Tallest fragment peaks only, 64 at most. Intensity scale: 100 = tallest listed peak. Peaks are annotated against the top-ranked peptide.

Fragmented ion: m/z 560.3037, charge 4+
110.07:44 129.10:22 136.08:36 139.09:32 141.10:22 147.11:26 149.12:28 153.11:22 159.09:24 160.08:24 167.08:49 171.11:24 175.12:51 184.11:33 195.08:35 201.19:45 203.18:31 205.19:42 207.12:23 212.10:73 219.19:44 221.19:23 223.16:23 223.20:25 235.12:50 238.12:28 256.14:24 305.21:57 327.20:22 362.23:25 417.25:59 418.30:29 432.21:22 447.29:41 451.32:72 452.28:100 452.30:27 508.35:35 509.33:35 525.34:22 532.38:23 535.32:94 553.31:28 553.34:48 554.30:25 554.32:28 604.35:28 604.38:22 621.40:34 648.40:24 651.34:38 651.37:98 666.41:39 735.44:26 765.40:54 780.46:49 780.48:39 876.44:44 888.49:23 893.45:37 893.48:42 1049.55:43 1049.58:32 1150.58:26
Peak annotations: immonium H at 110.07; y1 at 175.12; cleaved tag at 305.21; y3 at 417.25; b1 at 452.28; a2 at 525.34; b2-H2O at 535.32; b2 at 553.34; y4 at 554.30; b3-H2O at 648.40; y5 at 651.37; b3 at 666.41; y6 at 765.40; b4 at 780.46; y7-NH3 at 876.44; y7 at 893.45; y9 at 1049.55; y10 at 1150.58
Sequences that fit:
#1 [iTRAQ8plex]-FTLNPNPTGVQNPHIER 0.99
Mods: an iTRAQ 8-plex tag on the N-terminus
Formula: C92[13C]7H156N29[15N]O29
Theoretical neutral mass: 2237.1860 Da
Error: -0.1 ppm
Bond coverage: 12 of 16
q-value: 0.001
Source protein: mitogen-activated protein kinase kinase (MAP2K4, A0ABI8A3P4)
Organism: Felis catus
Observed mass: 2237.186 Da

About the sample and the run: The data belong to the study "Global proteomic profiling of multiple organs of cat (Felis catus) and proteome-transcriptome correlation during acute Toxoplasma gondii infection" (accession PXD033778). The sample was sourced from Felis catus. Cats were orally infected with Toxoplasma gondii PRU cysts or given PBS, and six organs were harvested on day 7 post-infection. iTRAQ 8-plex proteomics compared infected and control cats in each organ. enzyme=trypsin. Source instrument: TripleTOF 5600.